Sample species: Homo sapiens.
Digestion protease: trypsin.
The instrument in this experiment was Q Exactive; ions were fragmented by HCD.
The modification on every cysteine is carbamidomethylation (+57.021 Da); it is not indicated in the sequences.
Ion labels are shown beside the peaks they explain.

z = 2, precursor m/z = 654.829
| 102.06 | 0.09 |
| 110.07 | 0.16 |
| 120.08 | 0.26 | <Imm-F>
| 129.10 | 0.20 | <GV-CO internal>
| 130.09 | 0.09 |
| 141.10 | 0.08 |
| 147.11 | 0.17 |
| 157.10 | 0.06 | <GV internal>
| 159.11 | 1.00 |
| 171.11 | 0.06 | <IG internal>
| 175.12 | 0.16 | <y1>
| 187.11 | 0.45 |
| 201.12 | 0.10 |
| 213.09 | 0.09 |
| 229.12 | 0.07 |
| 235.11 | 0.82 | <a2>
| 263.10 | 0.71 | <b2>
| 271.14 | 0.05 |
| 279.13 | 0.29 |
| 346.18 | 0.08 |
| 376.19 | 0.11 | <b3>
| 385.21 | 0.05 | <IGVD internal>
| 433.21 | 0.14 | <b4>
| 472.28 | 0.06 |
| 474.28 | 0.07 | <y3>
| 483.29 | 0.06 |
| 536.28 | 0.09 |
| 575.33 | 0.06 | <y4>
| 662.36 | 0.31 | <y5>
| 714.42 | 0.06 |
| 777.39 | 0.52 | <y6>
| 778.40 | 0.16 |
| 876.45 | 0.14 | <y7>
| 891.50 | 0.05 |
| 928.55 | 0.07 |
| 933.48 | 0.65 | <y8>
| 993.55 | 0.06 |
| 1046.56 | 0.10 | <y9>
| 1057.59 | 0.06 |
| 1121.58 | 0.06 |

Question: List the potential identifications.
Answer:
- DFIGVDSTGK(+114.04)R, 99%

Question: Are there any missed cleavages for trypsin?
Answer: No, none.

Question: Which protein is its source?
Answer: Translation initiation factor eIF2B subunit gamma (EIF2B3, Q9NR50), residues 156 to 166.

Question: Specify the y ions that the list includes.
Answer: y1, y3, y4, y5, y6, y7, y8 and y9.

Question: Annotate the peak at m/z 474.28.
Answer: m/z 474.28 is due to y3, that is, the last 3 residues (GKR), charge 1+.